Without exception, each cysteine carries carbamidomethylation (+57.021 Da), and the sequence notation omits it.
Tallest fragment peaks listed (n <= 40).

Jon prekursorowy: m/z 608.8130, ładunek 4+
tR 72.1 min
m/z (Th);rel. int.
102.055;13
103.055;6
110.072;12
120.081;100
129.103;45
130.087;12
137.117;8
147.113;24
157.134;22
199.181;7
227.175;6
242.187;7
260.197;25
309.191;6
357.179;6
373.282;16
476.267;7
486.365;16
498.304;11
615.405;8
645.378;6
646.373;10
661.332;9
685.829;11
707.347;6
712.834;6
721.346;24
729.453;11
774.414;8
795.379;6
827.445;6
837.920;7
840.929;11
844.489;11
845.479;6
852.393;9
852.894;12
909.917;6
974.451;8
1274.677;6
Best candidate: ALKGQFNFDHPDAFDNELILK
Assignment confidence: near certain
Chemical formula: C112H166N28O33 | Calculated monoisotopic mass: 2431.2172 Da | Matched intensity: 82% | Bonds covered: 13 of 20 | From protein: Uridine-cytidine kinase 2 (UCK2, Q9BZX2) | Position in protein: 76-96 | Organism: Homo sapiens | Order taken from the database: A1-K3, G4-Q5, N7-H10, P11-D12
Peak labels: 102.055 (immonium E); 110.072 (immonium H); 120.081 (immonium F); 129.103 (y1-H2O); 130.087 (y1-NH3); 147.113 (y1); 157.134 (a2); 199.181 (internal-LI-CO); 227.175 (internal-LI); 242.187 (y2-H2O); 260.197 (y2); 357.179 (internal-NEL); 373.282 (y3); 486.365 (y4); 498.304 (b5); 615.405 (y5); 645.378 (b6); 685.829 (b12^2); 707.347 (y18^3); 712.834 (b13-NH3^2); 721.346 (b13^2); 729.453 (y6); 827.445 (y7-NH3); 844.489 (y7); 852.393 (b15^2); 852.894 (b15^2 M+1); 1274.677 (y11)

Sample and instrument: The analysed material came from Homo sapiens. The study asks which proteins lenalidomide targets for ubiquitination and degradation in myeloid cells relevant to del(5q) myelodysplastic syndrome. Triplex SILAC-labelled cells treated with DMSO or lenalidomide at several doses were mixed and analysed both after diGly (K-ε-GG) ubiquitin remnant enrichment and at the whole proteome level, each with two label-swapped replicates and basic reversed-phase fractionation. Sample details: extract: whole proteome; method: triplex SILAC (light/medium/heavy), basic reversed-phase fractionation, Q Exactive; silac mix: light DMSO, medium lenalidomide 1 uM, heavy lenalidomide 10 uM; fraction: 11. Protein digestion was performed with trypsin. Fragmentation mode: HCD.